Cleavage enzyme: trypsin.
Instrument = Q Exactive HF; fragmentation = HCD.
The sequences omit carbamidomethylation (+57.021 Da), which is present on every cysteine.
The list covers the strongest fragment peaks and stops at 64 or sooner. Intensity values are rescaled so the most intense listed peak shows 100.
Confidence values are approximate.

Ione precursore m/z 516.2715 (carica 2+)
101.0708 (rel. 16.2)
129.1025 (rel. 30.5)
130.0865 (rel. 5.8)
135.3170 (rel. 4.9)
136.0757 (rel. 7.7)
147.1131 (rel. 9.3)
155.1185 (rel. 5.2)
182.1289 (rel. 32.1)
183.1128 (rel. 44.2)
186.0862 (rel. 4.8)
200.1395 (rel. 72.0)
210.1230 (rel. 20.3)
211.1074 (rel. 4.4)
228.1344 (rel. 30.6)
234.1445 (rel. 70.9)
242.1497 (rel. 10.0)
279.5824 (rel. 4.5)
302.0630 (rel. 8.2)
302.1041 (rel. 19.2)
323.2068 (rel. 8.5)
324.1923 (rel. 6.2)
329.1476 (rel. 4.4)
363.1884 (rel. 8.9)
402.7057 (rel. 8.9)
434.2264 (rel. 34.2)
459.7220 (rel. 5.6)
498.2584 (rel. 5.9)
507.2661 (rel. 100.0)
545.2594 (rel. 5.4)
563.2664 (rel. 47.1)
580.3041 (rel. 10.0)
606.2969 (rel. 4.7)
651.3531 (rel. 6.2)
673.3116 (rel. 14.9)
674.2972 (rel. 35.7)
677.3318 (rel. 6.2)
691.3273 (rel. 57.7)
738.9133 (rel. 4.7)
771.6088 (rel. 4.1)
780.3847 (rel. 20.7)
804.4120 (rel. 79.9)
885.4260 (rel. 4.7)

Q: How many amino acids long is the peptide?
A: Its length is 9 residues.

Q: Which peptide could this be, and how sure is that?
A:
1. QVIQEAESK (prob. 99%)

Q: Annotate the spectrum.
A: 101.07 a1+, 129.10 y1-H2O+, 130.09 y1-NH3+, 147.11 y1+, 200.14 a2+, 210.12 b2-H2O+, 211.11 b2-NH3+, 228.13 b2+, 234.14 y2+, 242.15 internal-IQ, 323.21 b3-H2O+, 324.19 b3-NH3+, 329.15 internal-QEA, 363.19 y3+, 402.71 y7++, 434.23 y4+, 507.27 prec-H2O++, 545.26 y5-H2O+, 563.27 y5+, 580.30 b5-H2O+, 651.35 b6-H2O+, 673.31 y6-H2O+, 674.30 y6-NH3+, 691.33 y6+, 780.38 b7-H2O+, 804.41 y7+, 885.43 b8+